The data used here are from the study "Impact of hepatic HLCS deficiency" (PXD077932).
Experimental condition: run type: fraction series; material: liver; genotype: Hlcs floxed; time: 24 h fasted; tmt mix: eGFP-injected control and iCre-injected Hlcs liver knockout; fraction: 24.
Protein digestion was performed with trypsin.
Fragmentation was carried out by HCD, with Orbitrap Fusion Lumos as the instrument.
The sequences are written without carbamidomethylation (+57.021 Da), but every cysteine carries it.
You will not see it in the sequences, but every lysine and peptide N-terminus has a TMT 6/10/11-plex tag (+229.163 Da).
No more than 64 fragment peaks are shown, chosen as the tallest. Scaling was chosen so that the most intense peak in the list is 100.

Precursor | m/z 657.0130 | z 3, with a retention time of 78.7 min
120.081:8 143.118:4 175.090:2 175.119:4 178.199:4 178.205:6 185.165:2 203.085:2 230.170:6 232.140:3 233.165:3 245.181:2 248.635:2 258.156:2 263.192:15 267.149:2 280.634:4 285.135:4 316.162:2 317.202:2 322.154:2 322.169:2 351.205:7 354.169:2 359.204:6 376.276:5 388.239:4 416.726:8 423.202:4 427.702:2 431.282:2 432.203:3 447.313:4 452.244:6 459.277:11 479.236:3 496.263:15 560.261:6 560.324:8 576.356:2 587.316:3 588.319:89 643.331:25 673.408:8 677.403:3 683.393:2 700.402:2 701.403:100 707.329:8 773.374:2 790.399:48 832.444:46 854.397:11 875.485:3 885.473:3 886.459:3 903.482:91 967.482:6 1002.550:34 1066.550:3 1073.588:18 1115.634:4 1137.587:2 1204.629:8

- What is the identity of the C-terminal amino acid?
  Arginine, written R.

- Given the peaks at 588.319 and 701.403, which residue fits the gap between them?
  Peak-to-peak difference 113.084; matches leucine or isoleucine (L/I), residue mass 113.084.

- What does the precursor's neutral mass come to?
  1968.017 Da, from (m/z − 1.00728) × 3.

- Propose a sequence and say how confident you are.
  SAAEIMAVLFFHTM(ox)R
Est. probability: 0.99
Next best: none found

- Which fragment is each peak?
  120.08 (F immonium) | 175.09 (int MA-CO) | 175.12 (y_1) | 203.09 (int MA) | 230.17 (whole tag) | 248.64 (y_4-CH4SO(2+)) | 258.16 (y_2-CH4SO) | 280.63 (y_4(2+)) | 285.14 (int FH) | 317.20 (b_1) | 322.15 (y_2) | 322.17 (y_5-CH4SO(2+)) | 354.17 (y_5(2+)) | 359.20 (y_3-CH4SO) | 388.24 (b_2) | 423.20 (y_3) | 427.70 (y_6(2+)) | 431.28 (a_3) | 432.20 (int FFH) | 459.28 (b_3) | 496.26 (y_4-CH4SO) | 560.26 (y_4) | 560.32 (a_4) | 588.32 (b_4) | 643.33 (y_5-CH4SO) | 673.41 (a_5) | 683.39 (b_5-H2O) | 701.40 (b_5) | 707.33 (y_5) | 790.40 (y_6-CH4SO) | 832.44 (b_6) | 854.40 (y_6) | 875.49 (a_7) | 885.47 (b_7-H2O) | 903.48 (b_7) | 967.48 (y_7) | 1002.55 (b_8) | 1066.55 (y_8) | 1073.59 (y_9-CH4SO) | 1115.63 (b_9) | 1137.59 (y_9) | 1204.63 (y_10-CH4SO)

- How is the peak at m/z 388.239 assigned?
  Peak m/z 388.239 -> b_2: the first 2 residues (SA), charge 1+.